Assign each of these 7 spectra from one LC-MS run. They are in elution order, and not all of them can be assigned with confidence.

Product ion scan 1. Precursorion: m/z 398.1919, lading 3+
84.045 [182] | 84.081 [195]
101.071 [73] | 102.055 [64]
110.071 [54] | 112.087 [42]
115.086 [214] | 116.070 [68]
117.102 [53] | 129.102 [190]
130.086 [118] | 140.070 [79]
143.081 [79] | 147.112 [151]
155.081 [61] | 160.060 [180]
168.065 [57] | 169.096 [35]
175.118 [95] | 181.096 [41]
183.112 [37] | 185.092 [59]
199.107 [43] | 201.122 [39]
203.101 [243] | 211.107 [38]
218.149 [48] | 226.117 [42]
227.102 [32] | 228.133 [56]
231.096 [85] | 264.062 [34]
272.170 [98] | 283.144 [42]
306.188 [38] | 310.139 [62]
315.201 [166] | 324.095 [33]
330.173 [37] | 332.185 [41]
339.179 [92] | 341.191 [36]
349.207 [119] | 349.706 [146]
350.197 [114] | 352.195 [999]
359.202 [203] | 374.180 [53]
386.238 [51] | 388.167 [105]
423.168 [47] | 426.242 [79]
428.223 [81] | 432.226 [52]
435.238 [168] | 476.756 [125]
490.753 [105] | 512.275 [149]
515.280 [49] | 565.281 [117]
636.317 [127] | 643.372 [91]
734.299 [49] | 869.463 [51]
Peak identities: imm E-H2O at 84.045; imm K-NH3 at 84.081; imm E at 102.055; a(2)+ at 115.086; y(1)-H2O+ at 129.102; y(1)-NH3+ at 130.086; b(2)+ at 143.081; y(1)+ at 147.112; y(2)-NH3+ at 201.122; y(2)+ at 218.149; b(3)-H3PO4+ at 226.117; y(3)+ at 315.201; b(3)+ at 324.095; y(4)+ at 386.238; y(8)++ at 435.238; y(9)-H3PO4++ at 476.756; y(10)-H3PO4++ at 512.275; y(5)+ at 515.280; y(6)+ at 643.372; y(8)+ at 869.463
Peptide: AAT[Phospho]PEKEAPAK
ID confidence: 99%
Runners-up: none close
Monoisotopic mass: 1191.5537 Da

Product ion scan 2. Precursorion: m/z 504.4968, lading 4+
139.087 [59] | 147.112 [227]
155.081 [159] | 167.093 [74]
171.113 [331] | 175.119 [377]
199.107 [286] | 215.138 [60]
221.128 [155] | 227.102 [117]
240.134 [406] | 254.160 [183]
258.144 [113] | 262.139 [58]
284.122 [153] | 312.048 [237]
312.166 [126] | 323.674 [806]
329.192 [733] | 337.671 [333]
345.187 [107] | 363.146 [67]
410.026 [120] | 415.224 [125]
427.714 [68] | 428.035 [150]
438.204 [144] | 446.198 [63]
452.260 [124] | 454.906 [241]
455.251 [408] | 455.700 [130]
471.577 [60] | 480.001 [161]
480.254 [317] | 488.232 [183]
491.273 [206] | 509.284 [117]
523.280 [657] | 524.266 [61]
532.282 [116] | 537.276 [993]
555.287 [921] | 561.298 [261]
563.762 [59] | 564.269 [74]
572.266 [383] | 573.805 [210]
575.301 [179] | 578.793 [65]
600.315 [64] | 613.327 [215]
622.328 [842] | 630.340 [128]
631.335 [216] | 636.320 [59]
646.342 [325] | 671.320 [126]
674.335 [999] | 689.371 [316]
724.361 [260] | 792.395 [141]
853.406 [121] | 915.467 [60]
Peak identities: internal PG at 155.081; internal PT-CO at 171.113; y(1)+ at 175.119; internal PT at 199.107; internal PE at 227.102; b(2)+ at 254.160; internal PEG at 284.122; y(3)-NH3+ at 312.166; y(3)+ at 329.192; b(6)++ at 337.671; b(8)-H2O++ at 427.714; a(4)+ at 452.260; precursor-H3PO4++++ at 480.001; b(4)+ at 480.254; a(5)+ at 509.284; y(10)-H3PO4++ at 523.280; b(5)+ at 537.276; y(5)+ at 555.287; y(10)++ at 572.266; y(11)-H3PO4++ at 573.805; y(12)-H3PO4++ at 622.328; a(6)+ at 646.342; y(12)++ at 671.320; b(6)+ at 674.335; y(8)-H3PO4+ at 792.395
Peptide: RPPEGHPTPRPAS[Phospho]PEPGR
ID confidence: 95%
Runners-up: none close
Monoisotopic mass: 2013.9534 Da

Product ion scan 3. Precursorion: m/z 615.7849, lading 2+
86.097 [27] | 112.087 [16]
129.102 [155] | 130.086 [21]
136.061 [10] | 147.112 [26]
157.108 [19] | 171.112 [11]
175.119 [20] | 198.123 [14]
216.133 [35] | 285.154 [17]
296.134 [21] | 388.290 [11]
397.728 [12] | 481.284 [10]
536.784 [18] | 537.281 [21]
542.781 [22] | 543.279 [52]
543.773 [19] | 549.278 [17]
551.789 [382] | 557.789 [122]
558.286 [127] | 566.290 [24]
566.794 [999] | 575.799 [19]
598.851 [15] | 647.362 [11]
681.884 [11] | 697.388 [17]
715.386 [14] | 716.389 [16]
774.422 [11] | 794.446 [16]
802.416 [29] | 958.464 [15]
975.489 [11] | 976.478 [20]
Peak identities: imm L/I at 86.097; imm R-NH3 at 112.087; y(1)-H2O+ at 157.108; y(1)+ at 175.119; b(5)+ at 481.284; precursor-H3PO4++ at 566.794; b(7)-H2O+ at 697.388; b(7)+ at 715.386; a(8)+ at 774.422; b(8)+ at 802.416; b(10)-H3PO4+ at 958.464; y(10)-H3PO4+ at 976.478
Peptide: RGGPISFSS[Phospho]SR
ID confidence: 55%
Runners-up: RGGPISFSSS[Phospho]R, probability 35%; RGGPISFS[Phospho]SSR, probability 5%

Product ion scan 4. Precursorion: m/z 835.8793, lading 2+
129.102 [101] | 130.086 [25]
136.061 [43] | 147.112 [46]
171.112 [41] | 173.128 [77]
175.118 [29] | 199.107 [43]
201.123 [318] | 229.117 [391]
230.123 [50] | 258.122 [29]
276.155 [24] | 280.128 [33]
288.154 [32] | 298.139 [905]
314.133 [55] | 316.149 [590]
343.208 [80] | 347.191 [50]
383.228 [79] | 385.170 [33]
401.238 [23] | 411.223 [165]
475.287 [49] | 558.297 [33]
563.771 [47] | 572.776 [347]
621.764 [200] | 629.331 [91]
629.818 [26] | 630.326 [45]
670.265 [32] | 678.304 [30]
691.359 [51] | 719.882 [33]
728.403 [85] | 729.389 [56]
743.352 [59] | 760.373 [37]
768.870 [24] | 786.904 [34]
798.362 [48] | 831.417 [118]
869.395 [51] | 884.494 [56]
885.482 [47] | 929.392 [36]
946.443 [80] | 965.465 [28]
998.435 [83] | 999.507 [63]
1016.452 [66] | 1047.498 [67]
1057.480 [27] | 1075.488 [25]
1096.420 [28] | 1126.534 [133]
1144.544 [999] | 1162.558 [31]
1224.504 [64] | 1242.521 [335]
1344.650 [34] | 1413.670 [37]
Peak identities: y(1)-H2O+ at 129.102; y(1)-NH3+ at 130.086; y(1)+ at 147.112; internal PT-CO at 171.112; internal PT at 199.107; a(2)+ at 201.123; b(2)+ at 229.117; b(2)+ isotope at 230.123; y(2)+ at 276.155; a(3)+ at 288.154; b(3)-H2O+ at 298.139; internal PTD at 314.133; b(3)+ at 316.149; y(3)+ at 347.191; internal PTDA at 385.170; b(4)-H2O+ at 411.223; y(4)+ at 475.287; y(11)-H3PO4++ at 572.776; y(11)++ at 621.764; y(12)++ at 678.304; y(6)+ at 691.359; y(7)-H3PO4+ at 760.373; y(8)-H3PO4+ at 831.417; y(8)+ at 929.392; y(9)-H3PO4+ at 946.443; y(10)-H3PO4+ at 1047.498; y(11)-H3PO4+ at 1144.544; y(11)-H2O+ at 1224.504; y(11)+ at 1242.521; y(13)-H3PO4+ at 1344.650
Peptide: DLSIPTDAS[Phospho]SEKAEK
ID confidence: 95%
Runners-up: none close
Monoisotopic mass: 1669.7448 Da

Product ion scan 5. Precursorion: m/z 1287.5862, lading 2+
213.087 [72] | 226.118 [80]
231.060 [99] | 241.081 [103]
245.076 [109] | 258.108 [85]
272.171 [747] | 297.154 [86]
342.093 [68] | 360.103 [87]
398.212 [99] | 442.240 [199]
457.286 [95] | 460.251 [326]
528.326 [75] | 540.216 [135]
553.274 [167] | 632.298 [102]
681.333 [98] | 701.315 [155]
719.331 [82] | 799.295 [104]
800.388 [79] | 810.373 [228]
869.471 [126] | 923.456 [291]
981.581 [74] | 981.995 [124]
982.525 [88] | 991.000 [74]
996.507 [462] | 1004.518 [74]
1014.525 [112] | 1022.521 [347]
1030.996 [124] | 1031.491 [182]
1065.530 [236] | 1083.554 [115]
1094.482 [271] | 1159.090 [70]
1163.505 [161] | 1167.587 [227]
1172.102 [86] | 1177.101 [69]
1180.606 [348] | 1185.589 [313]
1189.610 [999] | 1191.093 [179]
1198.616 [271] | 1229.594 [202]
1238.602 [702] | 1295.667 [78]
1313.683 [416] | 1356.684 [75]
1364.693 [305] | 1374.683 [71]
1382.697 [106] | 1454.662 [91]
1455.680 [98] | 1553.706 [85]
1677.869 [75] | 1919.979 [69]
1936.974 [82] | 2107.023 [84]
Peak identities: internal GAE at 258.108; y(2)+ at 272.171; y(4)-H3PO4+ at 442.240; y(4)+ at 540.216; b(5)+ at 553.274; b(7)+ at 681.333; y(7)-H3PO4+ at 701.315; y(7)+ at 799.295; y(8)-H3PO4+ at 800.388; b(8)+ at 810.373; b(9)+ at 923.456; y(10)-H3PO4+ at 996.507; b(10)-H2O+ at 1004.518; b(10)+ at 1022.521; y(19)-H3PO4++ at 1030.996; y(19)-H3PO4++ isotope at 1031.491; y(10)+ at 1094.482; y(11)-H3PO4+ at 1163.505; b(11)-H2O+ at 1167.587; b(11)+ at 1185.589; precursor-H3PO4++ at 1238.602; b(12)-H2O+ at 1295.667; b(12)+ at 1313.683; b(13)-H3PO4+ at 1382.697; y(13)-H3PO4+ at 1454.662; b(19)-H3PO4+ at 1936.974
Peptide: AKTDHGAEIVYKS[Phospho]PVVSGDTS[Phospho]PR
ID confidence: 90%
Runners-up: AKTDHGAEIVYKS[Phospho]PVVS[Phospho]GDTSPR, probability 5%
Monoisotopic mass: 2573.1564 Da

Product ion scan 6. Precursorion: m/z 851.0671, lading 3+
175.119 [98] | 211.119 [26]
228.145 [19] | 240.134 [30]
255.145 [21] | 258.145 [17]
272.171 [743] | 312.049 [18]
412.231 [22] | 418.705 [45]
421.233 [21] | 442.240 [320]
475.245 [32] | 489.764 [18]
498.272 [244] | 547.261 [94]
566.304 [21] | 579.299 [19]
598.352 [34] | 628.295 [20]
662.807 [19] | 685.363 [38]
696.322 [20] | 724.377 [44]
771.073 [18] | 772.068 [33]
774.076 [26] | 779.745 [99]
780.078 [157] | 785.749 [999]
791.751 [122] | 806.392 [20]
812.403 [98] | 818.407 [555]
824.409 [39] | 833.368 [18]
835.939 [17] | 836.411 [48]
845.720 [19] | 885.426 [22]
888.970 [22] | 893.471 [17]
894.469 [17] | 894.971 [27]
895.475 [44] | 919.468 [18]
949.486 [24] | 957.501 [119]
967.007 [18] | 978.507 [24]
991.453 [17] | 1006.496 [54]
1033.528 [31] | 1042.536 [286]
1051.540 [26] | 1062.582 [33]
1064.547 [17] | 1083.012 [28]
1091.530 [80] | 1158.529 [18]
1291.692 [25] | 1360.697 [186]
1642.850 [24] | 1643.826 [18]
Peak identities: y(1)+ at 175.119; b(2)-NH3+ at 211.119; b(2)+ at 228.145; internal SVA-H2O at 240.134; y(2)-NH3+ at 255.145; internal SVA at 258.145; y(2)+ at 272.171; y(4)-H3PO4+ at 412.231; b(8)++ at 418.705; y(8)-H3PO4++ at 421.233; b(4)+ at 442.240; b(9)++ at 475.245; y(10)-H3PO4++ at 498.272; y(10)++ at 547.261; b(5)+ at 579.299; y(7)-H3PO4+ at 685.363; y(13)-H3PO4++ at 696.322; precursor-H3PO4+++ at 818.407; b(16)-H3PO4++ at 835.939; b(8)+ at 836.411; b(9)+ at 949.486; y(19)-H3PO4++ at 1006.496; b(10)+ at 1062.582; b(21)-H3PO4++ at 1091.530; b(13)-H3PO4+ at 1360.697
Peptide: ARVDHGAEIITQS[Phospho]PGRSSVAS[Phospho]PR
ID confidence: 95%
Runners-up: none close
Monoisotopic mass: 2550.1741 Da

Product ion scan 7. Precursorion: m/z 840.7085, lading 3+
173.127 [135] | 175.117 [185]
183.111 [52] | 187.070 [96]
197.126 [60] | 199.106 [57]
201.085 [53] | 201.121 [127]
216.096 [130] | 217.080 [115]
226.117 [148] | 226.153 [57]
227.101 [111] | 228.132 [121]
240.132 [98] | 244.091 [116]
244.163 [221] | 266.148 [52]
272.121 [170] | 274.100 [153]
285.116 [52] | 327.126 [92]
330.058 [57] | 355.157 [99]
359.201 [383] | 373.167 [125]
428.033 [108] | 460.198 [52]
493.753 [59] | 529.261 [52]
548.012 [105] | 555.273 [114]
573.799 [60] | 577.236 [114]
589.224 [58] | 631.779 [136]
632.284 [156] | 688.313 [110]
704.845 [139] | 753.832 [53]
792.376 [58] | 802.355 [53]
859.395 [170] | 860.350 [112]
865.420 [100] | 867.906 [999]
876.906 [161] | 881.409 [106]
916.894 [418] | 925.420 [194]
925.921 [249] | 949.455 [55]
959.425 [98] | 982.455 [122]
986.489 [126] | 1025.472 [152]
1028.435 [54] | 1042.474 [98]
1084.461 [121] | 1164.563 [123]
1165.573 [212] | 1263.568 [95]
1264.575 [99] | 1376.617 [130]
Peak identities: internal SL-CO at 173.127; y(1)+ at 175.117; internal SL-H2O at 183.111; internal SL at 201.121; internal DT at 217.080; b(3)+ at 272.121; internal GDT at 274.100; internal DPN at 327.126; b(4)-H2O+ at 355.157; y(3)+ at 359.201; b(4)+ at 373.167; b(5)+ at 460.198; b(6)-H2O+ at 555.273; y(11)-H3PO4++ at 573.799; internal PNDFD at 589.224; b(7)+ at 688.313; y(13)-H3PO4++ at 704.845; y(13)++ at 753.832; y(16)-H3PO4++ at 867.906; y(16)++ at 916.894; y(17)-H3PO4++ at 925.420; y(17)-H3PO4++ isotope at 925.921; y(19)-H3PO4++ at 1025.472
Peptide: VGDTSLDPNDFDFTVTGRGS[Phospho]PSR
ID confidence: 75%
Runners-up: VGDTSLDPNDFDFT[Phospho]VTGRGSPSR, probability 10%; VGDTSLDPNDFDFTVT[Phospho]GRGSPSR, probability 5%

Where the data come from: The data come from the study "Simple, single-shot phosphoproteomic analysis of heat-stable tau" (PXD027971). Organisms in this study: Macaca mulatta and Rattus norvegicus. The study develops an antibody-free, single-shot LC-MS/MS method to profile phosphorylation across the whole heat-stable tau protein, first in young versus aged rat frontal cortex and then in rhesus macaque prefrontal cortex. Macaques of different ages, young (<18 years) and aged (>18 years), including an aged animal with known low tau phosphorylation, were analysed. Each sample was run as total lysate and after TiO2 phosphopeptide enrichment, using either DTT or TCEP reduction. Protein digestion was performed with trypsin. Run on Q Exactive.